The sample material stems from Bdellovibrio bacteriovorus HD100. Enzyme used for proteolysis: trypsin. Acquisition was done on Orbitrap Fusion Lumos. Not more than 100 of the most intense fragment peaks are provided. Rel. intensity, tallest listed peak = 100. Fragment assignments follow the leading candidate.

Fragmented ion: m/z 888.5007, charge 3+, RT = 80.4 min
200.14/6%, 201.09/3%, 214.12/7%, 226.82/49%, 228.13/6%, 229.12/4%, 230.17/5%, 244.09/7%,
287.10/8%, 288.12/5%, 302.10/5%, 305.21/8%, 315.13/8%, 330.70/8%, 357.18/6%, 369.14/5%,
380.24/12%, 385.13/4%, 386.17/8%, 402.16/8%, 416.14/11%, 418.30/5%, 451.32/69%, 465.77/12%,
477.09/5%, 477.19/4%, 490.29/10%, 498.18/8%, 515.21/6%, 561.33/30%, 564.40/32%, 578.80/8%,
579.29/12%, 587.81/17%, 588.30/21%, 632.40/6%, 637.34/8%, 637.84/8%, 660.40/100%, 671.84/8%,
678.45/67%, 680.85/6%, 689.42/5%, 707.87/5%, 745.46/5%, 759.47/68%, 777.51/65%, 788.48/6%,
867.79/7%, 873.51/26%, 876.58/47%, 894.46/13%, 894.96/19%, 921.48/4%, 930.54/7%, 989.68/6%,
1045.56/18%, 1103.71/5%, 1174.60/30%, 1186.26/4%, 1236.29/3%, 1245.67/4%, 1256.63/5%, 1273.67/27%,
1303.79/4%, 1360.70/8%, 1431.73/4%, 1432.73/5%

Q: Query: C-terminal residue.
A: The residue is lysine (K).

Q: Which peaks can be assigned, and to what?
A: 200.14: int NI-28 | 201.09: int AE | 214.12: int VN | 228.13: int NI | 229.12: int EV | 244.09: int EN | 287.10: int NGD | 288.12: int SAE | 302.10: int GDE | 305.21: cleaved tag | 315.13: int AEN | 357.18: int ENI | 386.17: int VNGD | 402.16: int SAEN | 416.14: int NGDE | 451.32: y_1 | 490.29: b_2 | 561.33: b_3 | 564.40: y_2 | 632.40: a_4 | 660.40: b_4 | 678.45: y_3 | 759.47: b_5 | 777.51: y_4 | 873.51: b_6 | 876.58: y_5 | 930.54: b_7 | 989.68: y_6 | 1045.56: b_8 | 1103.71: y_7 | 1174.60: b_9 | 1245.67: a_10 | 1256.63: b_10-17 | 1273.67: b_10 | 1303.79: y_9 | 1360.70: b_11 | 1431.73: b_12 | 1432.73: b_12 13C

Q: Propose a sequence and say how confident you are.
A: (tmtpro)-GQAVVNGDEVSAENIVVNLK(tmtpro) - confident

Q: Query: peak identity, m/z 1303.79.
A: m/z 1303.79 is labelled y_9, which refers to the last 9 residues (AENIVVNLK), charge 1+.